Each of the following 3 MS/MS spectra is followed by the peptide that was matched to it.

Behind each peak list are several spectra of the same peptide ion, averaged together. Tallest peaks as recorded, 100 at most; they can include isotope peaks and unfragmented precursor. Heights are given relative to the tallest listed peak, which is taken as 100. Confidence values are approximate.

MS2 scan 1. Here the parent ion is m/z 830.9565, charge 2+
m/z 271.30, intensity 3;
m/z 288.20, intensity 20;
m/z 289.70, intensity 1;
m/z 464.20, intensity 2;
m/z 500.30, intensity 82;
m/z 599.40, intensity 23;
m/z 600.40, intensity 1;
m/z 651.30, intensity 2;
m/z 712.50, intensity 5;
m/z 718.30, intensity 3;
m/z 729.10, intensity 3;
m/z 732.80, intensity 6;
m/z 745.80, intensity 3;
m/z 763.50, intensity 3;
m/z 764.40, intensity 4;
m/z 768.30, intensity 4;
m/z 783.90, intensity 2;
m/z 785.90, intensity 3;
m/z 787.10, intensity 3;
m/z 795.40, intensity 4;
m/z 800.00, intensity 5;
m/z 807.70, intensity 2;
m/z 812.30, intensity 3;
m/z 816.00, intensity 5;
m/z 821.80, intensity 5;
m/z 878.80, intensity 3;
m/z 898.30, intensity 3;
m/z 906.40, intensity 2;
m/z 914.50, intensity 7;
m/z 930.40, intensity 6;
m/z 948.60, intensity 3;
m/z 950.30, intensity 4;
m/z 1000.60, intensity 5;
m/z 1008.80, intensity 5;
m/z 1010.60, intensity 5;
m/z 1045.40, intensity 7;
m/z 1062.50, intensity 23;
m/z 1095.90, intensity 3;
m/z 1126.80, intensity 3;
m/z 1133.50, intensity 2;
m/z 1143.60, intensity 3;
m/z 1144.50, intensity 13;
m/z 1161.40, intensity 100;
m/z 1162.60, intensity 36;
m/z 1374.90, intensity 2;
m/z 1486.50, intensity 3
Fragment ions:
288.20	y(2) +LR
500.30	y(4) +PD
599.40	y(5) +V
712.50	y(6) +L
1010.60	y(9) +INA
795.40	y(14)^2
651.30	b(6)
764.40	b(7) +I
1062.50	b(10) +NAL
271.30	y(2)-17
1143.60	b(11)-18
1144.50	b(11)-17
600.40	y(5) M+1
Peptide call: AGFVEFINALVPDLR
Estimated probability: 99%
PTMs: none; Elemental formula: C78H121N19O21; Source protein: CTO1 family protein C17G9.12c (SPBC17G9.12c, Q9UUE0); Position in protein: 100-114; Protein's organism: Schizosaccharomyces pombe

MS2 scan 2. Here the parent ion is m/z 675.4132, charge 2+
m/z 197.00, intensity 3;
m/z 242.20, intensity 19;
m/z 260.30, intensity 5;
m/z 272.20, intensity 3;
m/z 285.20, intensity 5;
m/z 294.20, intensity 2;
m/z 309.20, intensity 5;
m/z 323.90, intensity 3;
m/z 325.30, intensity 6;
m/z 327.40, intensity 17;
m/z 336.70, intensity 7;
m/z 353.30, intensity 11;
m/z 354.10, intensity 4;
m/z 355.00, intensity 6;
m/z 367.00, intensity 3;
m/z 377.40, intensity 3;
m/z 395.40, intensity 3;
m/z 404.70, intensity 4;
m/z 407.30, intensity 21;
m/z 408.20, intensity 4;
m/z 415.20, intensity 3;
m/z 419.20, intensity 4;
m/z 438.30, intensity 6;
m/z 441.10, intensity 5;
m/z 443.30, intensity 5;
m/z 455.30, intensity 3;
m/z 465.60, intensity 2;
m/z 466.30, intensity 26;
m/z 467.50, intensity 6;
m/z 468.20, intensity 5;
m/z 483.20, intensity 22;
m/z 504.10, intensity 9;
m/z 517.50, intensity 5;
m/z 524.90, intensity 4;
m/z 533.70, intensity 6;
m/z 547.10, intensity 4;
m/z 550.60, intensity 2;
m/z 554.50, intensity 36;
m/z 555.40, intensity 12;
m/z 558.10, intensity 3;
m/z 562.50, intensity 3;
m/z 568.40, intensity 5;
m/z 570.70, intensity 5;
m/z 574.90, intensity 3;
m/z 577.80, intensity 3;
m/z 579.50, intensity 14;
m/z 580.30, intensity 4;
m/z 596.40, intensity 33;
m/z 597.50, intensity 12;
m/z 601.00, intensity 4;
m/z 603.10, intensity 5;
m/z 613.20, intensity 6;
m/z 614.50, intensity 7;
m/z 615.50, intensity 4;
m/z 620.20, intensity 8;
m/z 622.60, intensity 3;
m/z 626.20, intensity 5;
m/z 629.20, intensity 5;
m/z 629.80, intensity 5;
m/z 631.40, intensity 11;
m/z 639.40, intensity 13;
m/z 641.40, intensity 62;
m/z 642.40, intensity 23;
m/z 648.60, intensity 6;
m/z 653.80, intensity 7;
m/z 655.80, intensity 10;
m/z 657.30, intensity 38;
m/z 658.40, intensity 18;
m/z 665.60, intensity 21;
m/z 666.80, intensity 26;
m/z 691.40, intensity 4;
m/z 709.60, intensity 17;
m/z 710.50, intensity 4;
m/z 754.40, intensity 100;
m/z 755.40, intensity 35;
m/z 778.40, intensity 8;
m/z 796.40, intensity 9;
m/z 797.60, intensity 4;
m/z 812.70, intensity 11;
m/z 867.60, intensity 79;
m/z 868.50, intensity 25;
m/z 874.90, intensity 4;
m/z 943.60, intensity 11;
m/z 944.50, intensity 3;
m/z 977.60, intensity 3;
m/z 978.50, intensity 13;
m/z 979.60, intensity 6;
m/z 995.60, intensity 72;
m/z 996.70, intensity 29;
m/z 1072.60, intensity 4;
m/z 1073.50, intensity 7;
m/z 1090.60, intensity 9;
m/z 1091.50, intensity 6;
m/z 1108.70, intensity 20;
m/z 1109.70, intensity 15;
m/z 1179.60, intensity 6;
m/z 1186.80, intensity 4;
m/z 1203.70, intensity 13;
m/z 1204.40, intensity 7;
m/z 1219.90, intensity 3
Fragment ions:
260.30	y(2) +LK
407.30	y(3) +F
554.50	y(4) +F
641.40	y(5) +S
754.40	y(6) +I
867.60	y(7) +I
995.60	y(8) +Q
1108.70	y(9) +L
242.20	b(3) +IGA
483.20	b(5) +LQ
596.40	b(6) +I
709.60	b(7) +I
796.40	b(8) +S
943.60	b(9) +F
1090.60	b(10) +F
1203.70	b(11) +L
977.60	y(8)-18
978.50	y(8)-17
466.30	b(5)-17
691.40	b(7)-18
1072.60	b(10)-18
1186.80	b(11)-17
455.30	a(5)
568.40	a(6)
408.20	y(3) M+1
555.40	y(4) M+1
597.50	b(6) M+1
642.40	y(5) M+1
710.50	b(7) M+1
755.40	y(6) M+1
797.60	b(8) M+1
868.50	y(7) M+1
944.50	b(9) M+1
979.60	y(8)-17 M+1
996.70	y(8) M+1
1091.50	b(10) M+1
1109.70	y(9) M+1
Peptide call: IGALQIISFFLK
Estimated probability: 99%
PTMs: none; Elemental formula: C67H108N14O15; Source protein: NuA4 acetyltransferase complex subunit Tra2 (tra2, Q10064); Position in protein: 1753-1764; Protein's organism: Schizosaccharomyces pombe

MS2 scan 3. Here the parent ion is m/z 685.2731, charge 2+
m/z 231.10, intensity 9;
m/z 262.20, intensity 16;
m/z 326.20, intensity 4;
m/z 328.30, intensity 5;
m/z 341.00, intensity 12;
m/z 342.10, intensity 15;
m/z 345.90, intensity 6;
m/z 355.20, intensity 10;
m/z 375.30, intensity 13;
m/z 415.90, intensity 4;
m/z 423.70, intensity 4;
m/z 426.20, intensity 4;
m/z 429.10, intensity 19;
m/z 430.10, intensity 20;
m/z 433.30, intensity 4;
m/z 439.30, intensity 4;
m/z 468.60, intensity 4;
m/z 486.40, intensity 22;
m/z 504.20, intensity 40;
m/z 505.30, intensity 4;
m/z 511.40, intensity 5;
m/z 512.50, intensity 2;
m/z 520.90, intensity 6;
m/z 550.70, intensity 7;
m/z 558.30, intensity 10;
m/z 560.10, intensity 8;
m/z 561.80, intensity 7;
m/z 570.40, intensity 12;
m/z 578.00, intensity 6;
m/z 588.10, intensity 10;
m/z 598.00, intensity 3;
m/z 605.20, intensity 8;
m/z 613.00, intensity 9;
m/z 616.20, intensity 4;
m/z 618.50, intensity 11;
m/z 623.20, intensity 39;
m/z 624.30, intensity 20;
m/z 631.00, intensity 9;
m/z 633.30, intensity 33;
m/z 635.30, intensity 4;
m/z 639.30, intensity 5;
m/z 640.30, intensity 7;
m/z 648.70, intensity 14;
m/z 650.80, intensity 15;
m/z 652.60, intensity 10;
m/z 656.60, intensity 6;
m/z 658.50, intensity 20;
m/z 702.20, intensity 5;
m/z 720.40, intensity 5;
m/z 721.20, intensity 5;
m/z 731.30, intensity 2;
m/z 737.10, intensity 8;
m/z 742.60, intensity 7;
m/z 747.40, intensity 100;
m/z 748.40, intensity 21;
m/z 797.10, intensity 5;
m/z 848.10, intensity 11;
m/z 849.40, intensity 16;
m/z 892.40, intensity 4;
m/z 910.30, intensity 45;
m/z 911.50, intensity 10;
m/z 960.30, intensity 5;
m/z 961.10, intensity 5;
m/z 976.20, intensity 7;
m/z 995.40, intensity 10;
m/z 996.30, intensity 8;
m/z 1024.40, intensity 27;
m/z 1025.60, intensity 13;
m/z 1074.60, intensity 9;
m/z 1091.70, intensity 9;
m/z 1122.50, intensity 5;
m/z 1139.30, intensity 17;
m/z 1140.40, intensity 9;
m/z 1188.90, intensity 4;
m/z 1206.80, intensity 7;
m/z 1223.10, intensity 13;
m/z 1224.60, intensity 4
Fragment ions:
262.20	y(2) +DK
375.30	y(3) +L
504.20	y(4) +E
633.30	y(5) +E
747.40	y(6) +N
910.30	y(7) +Y
1024.40	y(8) +N
1139.30	y(9) +D
570.40	y(9)^2
231.10	b(2) +DD
345.90	b(3) +D
623.20	b(5) +NY
737.10	b(6) +N
995.40	b(8) +EE
616.20	y(5)-17
892.40	y(7)-18
1122.50	y(9)-17
605.20	b(5)-18
848.10	b(7)-18
505.30	y(4) M+1
624.30	b(5) M+1
748.40	y(6) M+1
1025.60	y(8) M+1
1140.40	y(9) M+1
Peptide call: DDDNYNEELDK
Estimated probability: 99%
PTMs: none; Elemental formula: C55H80N14O27; Source protein: DNA repair protein rad50 (rad50, Q9UTJ8); Position in protein: 562-572; Protein's organism: Schizosaccharomyces pombe

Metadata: Sample organism: Schizosaccharomyces pombe. Fragmentation type: CID. MS2 resolution: low (0.5 m/z tolerance).